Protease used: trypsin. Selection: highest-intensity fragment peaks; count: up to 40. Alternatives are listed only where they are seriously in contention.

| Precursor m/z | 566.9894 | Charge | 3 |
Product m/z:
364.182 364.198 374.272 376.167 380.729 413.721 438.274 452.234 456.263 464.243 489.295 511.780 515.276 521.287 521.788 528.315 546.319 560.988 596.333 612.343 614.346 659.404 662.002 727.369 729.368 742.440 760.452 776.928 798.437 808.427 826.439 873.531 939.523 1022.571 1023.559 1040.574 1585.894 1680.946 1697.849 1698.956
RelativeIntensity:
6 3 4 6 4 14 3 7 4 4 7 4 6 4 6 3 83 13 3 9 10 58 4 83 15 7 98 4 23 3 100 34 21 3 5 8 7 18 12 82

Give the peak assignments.
374.27 y_3, 489.30 y_4, 546.32 y_5, 659.40 y_6, 760.45 y_7, 380.73 y_7^2, 873.53 y_8, 1585.89 y_14, 612.34 b_5, 727.37 b_6, 364.18 b_6^2, 826.44 b_7, 413.72 b_7^2, 939.52 b_8, 1040.57 b_9, 776.93 b_14^2, 528.32 y_5-H2O, 742.44 y_7-H2O, 808.43 b_7-H2O, 1022.57 b_9-H2O, 1023.56 b_9-NH3, 511.78 b_9-H2O^2, 798.44 a_7, 560.99 p-H2O^3, 1698.96 p

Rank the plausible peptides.
INRVEDVLTLGDKVK
Estimated probability: 99%

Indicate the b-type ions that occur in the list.
b5, b6, b7, b8, b9 and b14.

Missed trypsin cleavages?
2 skipped, after R3 and K13.